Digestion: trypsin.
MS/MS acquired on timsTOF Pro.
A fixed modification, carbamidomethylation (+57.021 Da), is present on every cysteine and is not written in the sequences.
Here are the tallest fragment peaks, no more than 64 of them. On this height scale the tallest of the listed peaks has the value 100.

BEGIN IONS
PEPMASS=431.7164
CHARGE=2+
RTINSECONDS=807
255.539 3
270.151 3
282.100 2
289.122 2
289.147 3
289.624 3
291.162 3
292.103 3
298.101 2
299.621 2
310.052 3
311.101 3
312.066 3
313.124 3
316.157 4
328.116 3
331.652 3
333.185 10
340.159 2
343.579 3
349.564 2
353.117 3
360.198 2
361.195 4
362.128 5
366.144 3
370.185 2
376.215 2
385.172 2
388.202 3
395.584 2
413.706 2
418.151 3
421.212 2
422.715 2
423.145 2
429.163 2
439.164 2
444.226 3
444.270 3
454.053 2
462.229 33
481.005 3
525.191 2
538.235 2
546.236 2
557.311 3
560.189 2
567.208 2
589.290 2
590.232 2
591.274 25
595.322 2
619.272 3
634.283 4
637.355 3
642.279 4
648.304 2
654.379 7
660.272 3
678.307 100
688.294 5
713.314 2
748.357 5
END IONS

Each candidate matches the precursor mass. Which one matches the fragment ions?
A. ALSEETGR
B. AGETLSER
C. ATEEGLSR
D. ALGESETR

Answer: A

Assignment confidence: 0.98
Assignments: {"y6": 678.307, "y4": 462.229, "y5": 591.274, "y3": 333.185, "y3-NH3": 316.157, "y4-H2O": 444.226, "p-H2O^2": 422.715}